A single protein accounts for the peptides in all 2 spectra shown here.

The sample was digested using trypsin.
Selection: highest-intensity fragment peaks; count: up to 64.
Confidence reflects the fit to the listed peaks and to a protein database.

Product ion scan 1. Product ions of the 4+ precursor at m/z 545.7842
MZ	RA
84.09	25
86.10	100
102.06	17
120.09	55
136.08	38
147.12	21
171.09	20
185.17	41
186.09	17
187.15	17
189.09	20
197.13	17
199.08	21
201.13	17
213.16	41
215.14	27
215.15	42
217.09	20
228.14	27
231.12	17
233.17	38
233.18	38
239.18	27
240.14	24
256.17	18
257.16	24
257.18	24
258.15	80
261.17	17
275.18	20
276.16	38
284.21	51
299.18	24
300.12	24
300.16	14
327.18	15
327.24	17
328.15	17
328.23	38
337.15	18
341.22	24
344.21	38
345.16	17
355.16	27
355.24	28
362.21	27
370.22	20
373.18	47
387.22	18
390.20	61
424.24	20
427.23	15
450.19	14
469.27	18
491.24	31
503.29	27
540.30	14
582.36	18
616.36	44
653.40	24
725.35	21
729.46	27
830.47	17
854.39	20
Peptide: LVAAINAVTSETGVEAYTDQK [very high, 99%]
Peak annotations: b2 = 213.16 | AAI internal = 256.17 | y2-NH3 = 258.15 | y2 = 275.18 | b3 = 284.21 | AIN internal = 299.18 | VEA internal = 300.16 | a4 = 327.24 | b4 = 355.24 | AAIN internal = 370.22 | y3-NH3 = 373.18 | y3 = 390.20 | y4 = 491.24 | b6 = 582.36 | b7 = 653.40 | y6 = 725.35 | y7 = 854.39

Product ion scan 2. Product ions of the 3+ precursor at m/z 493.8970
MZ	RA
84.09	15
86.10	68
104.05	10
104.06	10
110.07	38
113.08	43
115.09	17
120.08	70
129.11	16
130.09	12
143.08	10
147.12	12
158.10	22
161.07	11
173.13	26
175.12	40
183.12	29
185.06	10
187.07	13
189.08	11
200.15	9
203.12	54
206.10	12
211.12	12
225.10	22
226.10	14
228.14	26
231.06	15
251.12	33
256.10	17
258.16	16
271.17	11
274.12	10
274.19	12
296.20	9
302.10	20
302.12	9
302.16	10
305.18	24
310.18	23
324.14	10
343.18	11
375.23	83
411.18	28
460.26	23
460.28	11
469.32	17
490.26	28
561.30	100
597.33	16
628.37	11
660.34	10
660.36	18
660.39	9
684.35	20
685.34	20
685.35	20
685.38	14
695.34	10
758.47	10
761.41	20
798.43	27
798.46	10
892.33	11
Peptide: AADDASGMTVADSLR [very high, 99%]
Peak annotations: imm M = 104.05 | a2 = 115.09 | b2 = 143.08 | y1-NH3 = 158.10 | y1 = 175.12 | y2-NH3 = 271.17 | ADD internal = 302.10 | y3 = 375.23 | y4 = 490.26 | y5 = 561.30 | y6 = 660.36 | y7 = 761.41

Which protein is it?
Flagellin A (flaA, P0A0S1, Helicobacter pylori).

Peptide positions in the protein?
AADDASGMTVADSLR (41-55), LVAAINAVTSETGVEAYTDQK (274-294).

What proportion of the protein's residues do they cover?
Of 510 residues, they cover 36 (7%).